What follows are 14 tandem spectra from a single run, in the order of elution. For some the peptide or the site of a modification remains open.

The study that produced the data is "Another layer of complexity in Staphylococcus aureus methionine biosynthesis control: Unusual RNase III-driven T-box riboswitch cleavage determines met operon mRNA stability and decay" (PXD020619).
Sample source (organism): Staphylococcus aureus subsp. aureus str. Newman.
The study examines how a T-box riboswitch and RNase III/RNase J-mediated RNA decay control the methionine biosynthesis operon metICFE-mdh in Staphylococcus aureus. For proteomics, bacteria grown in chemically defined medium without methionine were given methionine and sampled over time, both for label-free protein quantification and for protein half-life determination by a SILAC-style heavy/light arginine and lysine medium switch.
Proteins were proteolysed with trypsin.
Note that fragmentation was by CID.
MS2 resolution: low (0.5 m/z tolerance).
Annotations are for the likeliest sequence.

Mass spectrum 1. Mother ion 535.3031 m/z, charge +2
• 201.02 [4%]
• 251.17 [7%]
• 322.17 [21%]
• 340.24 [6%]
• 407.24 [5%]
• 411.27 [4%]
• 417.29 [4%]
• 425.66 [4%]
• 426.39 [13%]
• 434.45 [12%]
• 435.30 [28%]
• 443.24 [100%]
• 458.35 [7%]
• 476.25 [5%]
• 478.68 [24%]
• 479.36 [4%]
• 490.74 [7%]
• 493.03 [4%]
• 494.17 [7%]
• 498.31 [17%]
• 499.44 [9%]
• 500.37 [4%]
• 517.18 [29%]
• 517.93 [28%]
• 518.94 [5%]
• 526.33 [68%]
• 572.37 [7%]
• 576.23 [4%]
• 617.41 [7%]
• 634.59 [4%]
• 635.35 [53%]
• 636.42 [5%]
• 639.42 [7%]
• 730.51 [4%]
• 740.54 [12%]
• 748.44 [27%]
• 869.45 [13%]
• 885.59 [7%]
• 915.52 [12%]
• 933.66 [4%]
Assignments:
b3	322.17
y3	340.24
a4	407.24
y4	411.27
b4-H2O	417.29
y8-H2O^2+	434.45
b4	435.30
y8^2+	443.24
y9^2+	478.68
y5	498.31
p-H2O^2+	526.33
b5	572.37
y6-H2O	617.41
y6	635.35
y6 iso1	636.42
y7	748.44
y8	885.59
b9	915.52
Top candidate: IAHLHSANAK[+8.0142]
Conf.: 0.99

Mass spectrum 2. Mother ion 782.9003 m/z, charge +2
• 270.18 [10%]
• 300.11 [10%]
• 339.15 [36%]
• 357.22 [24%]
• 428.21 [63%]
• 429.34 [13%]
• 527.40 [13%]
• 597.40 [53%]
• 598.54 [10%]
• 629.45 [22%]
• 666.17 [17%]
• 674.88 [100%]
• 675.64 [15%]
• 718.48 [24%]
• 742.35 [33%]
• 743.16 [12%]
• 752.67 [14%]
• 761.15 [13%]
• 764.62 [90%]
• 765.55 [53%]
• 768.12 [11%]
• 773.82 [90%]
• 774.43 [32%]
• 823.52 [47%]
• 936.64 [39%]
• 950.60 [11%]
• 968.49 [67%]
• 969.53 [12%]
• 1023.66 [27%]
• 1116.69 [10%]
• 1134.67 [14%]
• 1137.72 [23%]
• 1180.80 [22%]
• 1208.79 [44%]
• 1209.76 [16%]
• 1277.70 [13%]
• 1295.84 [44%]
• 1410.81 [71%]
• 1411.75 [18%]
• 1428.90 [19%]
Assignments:
y2	270.18
b3-H2O	300.11
y3	357.22
y4	428.21
y4 iso1	429.34
b5	597.40
b5 iso1	598.54
y6	629.45
y12-H2O^2+	666.17
y12^2+	674.88
y7	742.35
y7 iso1	743.16
p-H2O^2+	773.82
b7	823.52
b8	936.64
y9-H2O	950.60
y9	968.49
y9 iso1	969.53
b9	1023.66
y10-H2O	1116.69
y10	1134.67
b10	1137.72
b11	1208.79
b11 iso1	1209.76
b12-H2O	1277.70
b12	1295.84
b13	1410.81
b13 iso1	1411.75
Top candidate: SETIR[+10.0083]PELSNASDK[+8.0142]
Conf.: 0.99

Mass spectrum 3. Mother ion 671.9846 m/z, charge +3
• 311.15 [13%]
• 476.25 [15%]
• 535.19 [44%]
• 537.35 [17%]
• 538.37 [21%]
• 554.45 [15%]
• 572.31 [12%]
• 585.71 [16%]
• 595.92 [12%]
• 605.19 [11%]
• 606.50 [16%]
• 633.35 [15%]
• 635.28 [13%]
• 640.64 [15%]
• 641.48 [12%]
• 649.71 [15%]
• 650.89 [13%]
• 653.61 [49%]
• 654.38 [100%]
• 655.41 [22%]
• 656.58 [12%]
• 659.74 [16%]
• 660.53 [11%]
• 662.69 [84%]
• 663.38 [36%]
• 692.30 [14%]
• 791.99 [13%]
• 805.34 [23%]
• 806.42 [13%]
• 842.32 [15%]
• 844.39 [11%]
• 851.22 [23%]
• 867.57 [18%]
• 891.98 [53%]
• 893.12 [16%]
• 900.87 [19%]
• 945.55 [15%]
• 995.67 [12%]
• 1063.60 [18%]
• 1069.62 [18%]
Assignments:
y10^2+	535.19
b13-H2O^2+	662.69
b8	844.39
y17-H2O^2+	891.98
y17^2+	900.87
b9	945.55
y10	1069.62
Top candidate: NVVTMNNATPNNASQESSK[+8.0142]
Conf.: 0.80
Other candidates: something else (confidence 0.20)

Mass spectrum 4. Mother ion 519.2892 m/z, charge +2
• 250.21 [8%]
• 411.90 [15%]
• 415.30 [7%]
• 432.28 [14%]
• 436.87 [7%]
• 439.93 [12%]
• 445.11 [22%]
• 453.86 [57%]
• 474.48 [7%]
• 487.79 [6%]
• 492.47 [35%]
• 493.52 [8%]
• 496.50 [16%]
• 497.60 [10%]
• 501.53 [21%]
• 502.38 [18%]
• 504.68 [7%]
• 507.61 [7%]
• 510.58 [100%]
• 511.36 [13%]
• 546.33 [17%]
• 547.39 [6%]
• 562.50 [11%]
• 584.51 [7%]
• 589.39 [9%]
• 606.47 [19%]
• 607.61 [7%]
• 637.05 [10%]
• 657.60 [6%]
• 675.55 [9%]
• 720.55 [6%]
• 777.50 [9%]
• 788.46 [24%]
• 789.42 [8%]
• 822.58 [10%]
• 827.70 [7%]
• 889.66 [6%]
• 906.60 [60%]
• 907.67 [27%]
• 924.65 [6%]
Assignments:
b2	250.21
y4-NH3	415.30
y4	432.28
b8^2+ or y8-H2O^2+	453.86
b4-H2O	474.48
b4	492.47
b4 iso1	493.52
p-H2O^2+	510.58
y5	546.33
y5 iso1	547.39
b5-NH3	589.39
b5	606.47
b5 iso1	607.61
b6	720.55
b7	777.50
y7	788.46
y7 iso1	789.42
b8-NH3	889.66
b8	906.60
b8 iso1	907.67
y8	924.65
Top candidate: LK[+8.0142]ELNNGEL
Conf.: 0.99

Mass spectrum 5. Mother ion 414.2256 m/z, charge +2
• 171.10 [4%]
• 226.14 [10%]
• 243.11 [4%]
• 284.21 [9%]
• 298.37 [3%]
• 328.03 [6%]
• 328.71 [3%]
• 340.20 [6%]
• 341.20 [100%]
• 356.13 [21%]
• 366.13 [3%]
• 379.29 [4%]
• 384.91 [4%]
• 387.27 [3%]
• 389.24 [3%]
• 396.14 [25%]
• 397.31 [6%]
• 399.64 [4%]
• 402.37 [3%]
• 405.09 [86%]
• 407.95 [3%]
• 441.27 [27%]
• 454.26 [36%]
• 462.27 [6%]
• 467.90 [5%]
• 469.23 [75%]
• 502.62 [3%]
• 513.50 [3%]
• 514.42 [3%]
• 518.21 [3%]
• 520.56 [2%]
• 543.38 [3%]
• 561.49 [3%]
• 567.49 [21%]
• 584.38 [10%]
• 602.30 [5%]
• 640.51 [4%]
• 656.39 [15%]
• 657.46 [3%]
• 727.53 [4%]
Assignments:
y2	226.14
b2-H2O	243.11
y5^2+	284.21
y3	341.20
b3-H2O	356.13
p-H2O^2+	405.09
y4	454.26
b4-H2O	469.23
y5	567.49
b5-H2O	584.38
b5	602.30
Top candidate: EMLIDAK[+8.0142]
Conf.: 0.99

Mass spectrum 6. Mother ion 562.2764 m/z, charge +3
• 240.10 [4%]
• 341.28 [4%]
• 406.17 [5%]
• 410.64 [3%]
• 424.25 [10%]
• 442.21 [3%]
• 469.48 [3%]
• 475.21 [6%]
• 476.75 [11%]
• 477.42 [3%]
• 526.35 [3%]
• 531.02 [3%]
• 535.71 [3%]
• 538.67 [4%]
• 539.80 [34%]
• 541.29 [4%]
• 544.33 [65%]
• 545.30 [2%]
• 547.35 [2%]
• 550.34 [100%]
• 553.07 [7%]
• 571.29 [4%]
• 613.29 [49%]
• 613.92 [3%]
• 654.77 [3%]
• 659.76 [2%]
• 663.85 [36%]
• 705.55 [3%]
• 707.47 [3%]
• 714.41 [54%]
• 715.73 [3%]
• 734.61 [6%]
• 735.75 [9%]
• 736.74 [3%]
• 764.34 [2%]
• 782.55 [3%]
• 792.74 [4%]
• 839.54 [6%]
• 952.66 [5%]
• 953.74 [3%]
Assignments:
b2-H2O	240.10
y7^2+	410.64
b7-H2O^2+	424.25
b4-H2O	442.21
y8^2+	475.21
y12^3+	476.75
y9^2+	539.80
y10^2+	613.29
y11^2+	663.85
y12^2+	714.41
Top candidate: EQTTFEEALDEAK[+8.0142]R[+10.0083]
Conf.: 0.90

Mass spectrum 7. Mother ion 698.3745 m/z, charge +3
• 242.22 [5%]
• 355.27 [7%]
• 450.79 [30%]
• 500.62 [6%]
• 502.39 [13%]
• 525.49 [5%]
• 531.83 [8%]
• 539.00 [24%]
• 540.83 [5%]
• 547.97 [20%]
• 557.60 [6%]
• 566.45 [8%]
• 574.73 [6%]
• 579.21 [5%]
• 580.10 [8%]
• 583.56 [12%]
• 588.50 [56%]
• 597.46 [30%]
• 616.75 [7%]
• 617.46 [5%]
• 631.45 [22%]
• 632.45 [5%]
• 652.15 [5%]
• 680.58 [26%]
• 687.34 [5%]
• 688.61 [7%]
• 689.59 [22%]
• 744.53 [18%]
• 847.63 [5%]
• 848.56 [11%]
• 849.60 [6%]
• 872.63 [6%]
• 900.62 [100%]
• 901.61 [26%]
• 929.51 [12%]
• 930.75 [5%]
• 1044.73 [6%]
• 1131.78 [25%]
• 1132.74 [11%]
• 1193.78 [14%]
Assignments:
a3	242.22
y7^2+	450.79
y8^2+	500.62
y4	525.49
b11-H2O^2+	539.00
b11^2+	547.97
b12-H2O^2+	588.50
b12^2+	597.46
y10^2+	616.75
y5	688.61
y7	900.62
y7 iso1	901.61
b12	1193.78
Top candidate: IGVGR[+10.0083]PTNGMTVPDYVLQR[+10.0083]
Conf.: 0.75
Other candidates: something else (confidence 0.25)

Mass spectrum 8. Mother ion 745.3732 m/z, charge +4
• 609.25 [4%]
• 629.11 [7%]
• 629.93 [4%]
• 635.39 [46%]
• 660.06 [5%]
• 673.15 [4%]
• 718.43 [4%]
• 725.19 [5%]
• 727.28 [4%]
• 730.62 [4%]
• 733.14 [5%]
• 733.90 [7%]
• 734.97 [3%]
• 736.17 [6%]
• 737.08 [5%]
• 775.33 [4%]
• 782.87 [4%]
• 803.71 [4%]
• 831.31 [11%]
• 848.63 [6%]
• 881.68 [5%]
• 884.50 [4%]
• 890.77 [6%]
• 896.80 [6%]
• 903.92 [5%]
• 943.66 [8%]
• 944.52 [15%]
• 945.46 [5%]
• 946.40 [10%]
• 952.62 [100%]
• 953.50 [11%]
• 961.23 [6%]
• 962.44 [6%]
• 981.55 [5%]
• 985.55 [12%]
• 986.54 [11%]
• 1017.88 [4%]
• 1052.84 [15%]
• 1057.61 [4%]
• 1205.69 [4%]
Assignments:
y16^3+	635.39
y7	848.63
y16-H2O^2+	943.66
b10-H2O	944.52
y25^3+	946.40
y16^2+	952.62
b10	962.44
y8	985.55
y18^2+	1052.84
Top candidate: AAGADVQYVSIPSNGVWYDHIGIDK[+8.0142]ER[+10.0083]
Conf.: 0.90

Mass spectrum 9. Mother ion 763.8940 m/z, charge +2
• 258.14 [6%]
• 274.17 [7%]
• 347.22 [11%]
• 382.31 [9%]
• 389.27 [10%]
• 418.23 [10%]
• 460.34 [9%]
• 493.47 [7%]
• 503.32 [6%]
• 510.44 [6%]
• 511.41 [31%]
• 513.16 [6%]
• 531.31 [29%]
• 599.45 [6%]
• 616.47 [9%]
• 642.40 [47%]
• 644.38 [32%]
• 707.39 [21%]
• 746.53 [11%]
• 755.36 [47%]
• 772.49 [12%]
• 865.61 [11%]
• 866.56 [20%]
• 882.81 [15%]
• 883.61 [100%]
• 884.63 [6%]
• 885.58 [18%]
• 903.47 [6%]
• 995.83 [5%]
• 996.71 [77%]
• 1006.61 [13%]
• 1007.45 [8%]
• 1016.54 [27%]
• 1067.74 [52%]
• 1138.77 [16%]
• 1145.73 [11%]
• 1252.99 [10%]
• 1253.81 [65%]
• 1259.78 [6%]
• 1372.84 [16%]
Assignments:
b2	274.17
y3	382.31
b3	389.27
b4	460.34
y4-H2O	493.47
a5	503.32
y4	511.41
b5	531.31
a6	616.47
y5	642.40
b6	644.38
y12^2+	707.39
b7	772.49
y7-H2O	865.61
y7-NH3	866.56
y7	883.61
y7 iso1	884.63
b8	885.58
y8	996.71
b9	1016.54
y9	1067.74
y10	1138.77
b10	1145.73
y11	1253.81
b11	1259.78
b12	1372.84
Top candidate: IC[+57.0215]DAAIQLMENIK[+8.0142]
Conf.: 0.99

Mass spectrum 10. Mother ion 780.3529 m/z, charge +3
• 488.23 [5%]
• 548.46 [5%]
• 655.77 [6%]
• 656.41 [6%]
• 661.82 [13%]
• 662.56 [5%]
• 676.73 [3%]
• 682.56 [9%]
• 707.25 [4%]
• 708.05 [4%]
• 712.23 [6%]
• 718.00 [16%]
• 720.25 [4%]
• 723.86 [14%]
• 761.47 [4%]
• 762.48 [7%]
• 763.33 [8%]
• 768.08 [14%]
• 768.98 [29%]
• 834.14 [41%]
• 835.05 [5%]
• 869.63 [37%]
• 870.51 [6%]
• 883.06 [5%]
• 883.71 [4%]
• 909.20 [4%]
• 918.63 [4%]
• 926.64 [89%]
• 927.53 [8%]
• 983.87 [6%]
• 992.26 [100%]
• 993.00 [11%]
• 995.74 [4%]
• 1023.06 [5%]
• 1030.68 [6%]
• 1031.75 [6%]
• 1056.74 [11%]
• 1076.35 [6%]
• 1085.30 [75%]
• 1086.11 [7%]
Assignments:
b5	488.23
y4	548.46
y16^3+	661.82
y18-H2O^3+ or y18-NH3^3+	718.00
y13^2+	834.14
y14^2+	869.63
y15^2+	926.64
y16^2+	992.26
y17^2+	1056.74
y18^2+	1085.30
Top candidate: GLGEMNADQLWETTMNPEHR[+10.0083]
Conf.: 0.99

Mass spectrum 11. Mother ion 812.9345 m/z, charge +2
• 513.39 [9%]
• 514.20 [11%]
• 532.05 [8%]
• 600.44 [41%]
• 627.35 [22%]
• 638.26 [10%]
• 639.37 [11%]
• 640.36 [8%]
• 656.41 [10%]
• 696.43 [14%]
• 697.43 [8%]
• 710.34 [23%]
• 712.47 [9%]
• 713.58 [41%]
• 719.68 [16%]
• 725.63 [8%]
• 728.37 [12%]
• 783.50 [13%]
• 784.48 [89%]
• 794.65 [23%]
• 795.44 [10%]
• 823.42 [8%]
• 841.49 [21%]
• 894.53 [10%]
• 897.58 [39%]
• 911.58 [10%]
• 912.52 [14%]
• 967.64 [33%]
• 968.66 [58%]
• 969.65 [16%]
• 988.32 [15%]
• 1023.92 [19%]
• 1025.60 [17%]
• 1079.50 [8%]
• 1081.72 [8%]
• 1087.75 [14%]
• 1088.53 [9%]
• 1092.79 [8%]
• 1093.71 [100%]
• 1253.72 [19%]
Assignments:
y4	513.39
b4-H2O	514.20
y5	600.44
y11^2+	627.35
y6-NH3	696.43
y6-NH3 iso1	697.43
b6-H2O	710.34
y6	713.58
b6	728.37
y7	784.48
b7-H2O	823.42
b7	841.49
b8-H2O	894.53
y8	897.58
b8	912.52
b9	1025.60
y10	1093.71
y11	1253.72
Top candidate: ELEC[+57.0215]PVIALSQLSR[+10.0083]
Conf.: 0.99

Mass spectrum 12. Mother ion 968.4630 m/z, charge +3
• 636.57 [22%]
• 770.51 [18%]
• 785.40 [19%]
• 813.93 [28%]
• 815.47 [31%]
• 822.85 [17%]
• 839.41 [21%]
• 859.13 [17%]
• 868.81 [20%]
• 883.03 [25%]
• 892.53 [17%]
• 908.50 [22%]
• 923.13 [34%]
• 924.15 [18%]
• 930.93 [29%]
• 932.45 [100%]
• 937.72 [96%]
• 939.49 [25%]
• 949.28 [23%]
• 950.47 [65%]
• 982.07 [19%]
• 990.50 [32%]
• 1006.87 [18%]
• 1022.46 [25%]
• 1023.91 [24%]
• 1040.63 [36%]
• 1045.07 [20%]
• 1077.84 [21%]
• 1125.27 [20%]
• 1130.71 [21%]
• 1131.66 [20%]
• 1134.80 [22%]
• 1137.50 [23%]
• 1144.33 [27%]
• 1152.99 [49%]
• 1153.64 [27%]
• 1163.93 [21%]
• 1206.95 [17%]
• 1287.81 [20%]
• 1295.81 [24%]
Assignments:
b8 or b16^2+	770.51
b17^2+	813.93
y16^2+	932.45
y17^2+	982.07
y7	990.50
b11	1040.63
b12	1137.50
y24^2+	1295.81
Top candidate: DVVATGVQNGVPTPGFSSSINYYDSYR[+10.0083]
Conf.: 0.90

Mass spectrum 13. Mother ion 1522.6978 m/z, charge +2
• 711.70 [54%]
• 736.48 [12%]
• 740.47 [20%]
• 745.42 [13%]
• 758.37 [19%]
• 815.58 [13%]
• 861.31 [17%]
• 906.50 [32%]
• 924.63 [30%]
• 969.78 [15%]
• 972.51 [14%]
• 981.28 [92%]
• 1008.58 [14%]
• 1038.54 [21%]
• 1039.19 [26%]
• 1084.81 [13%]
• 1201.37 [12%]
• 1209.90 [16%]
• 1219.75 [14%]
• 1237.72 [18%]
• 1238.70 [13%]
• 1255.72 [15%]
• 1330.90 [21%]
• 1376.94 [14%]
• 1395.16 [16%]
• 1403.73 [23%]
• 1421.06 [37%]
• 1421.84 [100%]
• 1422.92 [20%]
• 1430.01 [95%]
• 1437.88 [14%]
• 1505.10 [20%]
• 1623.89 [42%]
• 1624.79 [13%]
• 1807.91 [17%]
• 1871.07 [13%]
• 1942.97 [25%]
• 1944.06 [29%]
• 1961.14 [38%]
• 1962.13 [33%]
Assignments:
y5-H2O	736.48
b7	740.47
y7	924.63
y17^2+	981.28
y18^2+	1038.54
y21^2+	1209.90
y10-H2O	1219.75
y10	1237.72
y10 iso1	1238.70
y23^2+	1330.90
y12-H2O	1403.73
y12	1421.84
y12 iso1	1422.92
y25^2+	1430.01
b15	1623.89
b15 iso1	1624.79
b17	1807.91
y17-H2O	1942.97
y17-H2O iso1	1944.06
y17	1961.14
y17 iso1	1962.13
Top candidate: GEPTLELNDDGGYFDLAPTDLGENC[+57.0215]R[+10.0083]R[+10.0083]
Conf.: 0.90

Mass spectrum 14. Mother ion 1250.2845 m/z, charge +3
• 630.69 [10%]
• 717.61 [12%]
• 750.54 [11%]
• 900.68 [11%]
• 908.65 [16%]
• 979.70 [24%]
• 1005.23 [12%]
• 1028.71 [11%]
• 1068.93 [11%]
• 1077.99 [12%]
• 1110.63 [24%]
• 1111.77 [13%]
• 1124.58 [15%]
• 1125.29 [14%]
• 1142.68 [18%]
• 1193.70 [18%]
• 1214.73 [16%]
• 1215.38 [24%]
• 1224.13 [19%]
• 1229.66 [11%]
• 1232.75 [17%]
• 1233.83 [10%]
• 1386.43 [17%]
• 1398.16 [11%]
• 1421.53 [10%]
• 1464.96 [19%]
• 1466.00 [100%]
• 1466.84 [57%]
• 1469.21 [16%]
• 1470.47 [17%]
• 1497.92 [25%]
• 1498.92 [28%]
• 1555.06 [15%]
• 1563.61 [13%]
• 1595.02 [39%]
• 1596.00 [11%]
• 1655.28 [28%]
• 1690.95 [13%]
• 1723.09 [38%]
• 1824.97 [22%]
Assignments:
y6	717.61
b9	908.65
b10	979.70
b19-H2O^2+	1005.23
b11	1110.63
b11 iso1	1111.77
b22^2+	1142.68
y25^2+	1421.53
y12	1466.00
y12 iso1	1466.84
y28-H2O^2+	1555.06
y13	1595.02
y13 iso1	1596.00
b30^2+	1655.28
y15	1723.09
b17	1824.97
Top candidate: HDSIGIDAVAMC[+57.0215]VNDILTTGAEPLYFLDYIATNK[+8.0142]
Conf.: 0.90